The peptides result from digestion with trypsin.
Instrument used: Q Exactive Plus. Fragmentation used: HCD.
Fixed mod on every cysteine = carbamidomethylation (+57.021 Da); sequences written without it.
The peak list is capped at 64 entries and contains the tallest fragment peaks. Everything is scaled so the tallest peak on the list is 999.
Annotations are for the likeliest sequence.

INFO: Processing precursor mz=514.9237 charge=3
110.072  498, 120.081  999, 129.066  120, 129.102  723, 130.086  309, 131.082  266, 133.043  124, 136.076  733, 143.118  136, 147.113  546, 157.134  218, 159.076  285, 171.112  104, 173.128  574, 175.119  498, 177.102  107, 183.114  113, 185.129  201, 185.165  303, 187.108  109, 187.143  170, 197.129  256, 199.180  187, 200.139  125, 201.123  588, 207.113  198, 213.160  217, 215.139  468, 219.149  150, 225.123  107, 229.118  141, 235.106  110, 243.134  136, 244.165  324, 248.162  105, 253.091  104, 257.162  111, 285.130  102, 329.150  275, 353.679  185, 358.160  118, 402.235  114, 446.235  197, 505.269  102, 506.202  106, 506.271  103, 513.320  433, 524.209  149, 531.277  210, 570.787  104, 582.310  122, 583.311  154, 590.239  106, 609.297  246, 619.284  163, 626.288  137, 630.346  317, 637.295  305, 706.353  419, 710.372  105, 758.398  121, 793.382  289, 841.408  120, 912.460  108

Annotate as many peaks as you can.
y1 +R = 175.119, y4 +VGD = 446.235, y5 +Y = 609.297, y6 +P = 706.353, y6^2+ = 353.679, y7 +S = 793.382, b2 +HD = 253.091, b5 +SPS = 524.209, b6 +I = 637.295, b5-18 = 506.202, b6-18 = 619.284, immonium H = 110.072, immonium Y = 136.076

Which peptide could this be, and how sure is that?
HDSPSIISPYVGDR
ID confidence: 0.99
Other contenders: none in contention

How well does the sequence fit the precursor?
Compared with the calculated m/z (514.9231), the error amounts to +1.2 ppm.

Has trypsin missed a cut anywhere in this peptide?
None present.

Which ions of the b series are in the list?
b2, b5 and b6.

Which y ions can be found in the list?
y1, y4, y5, y6 and y7.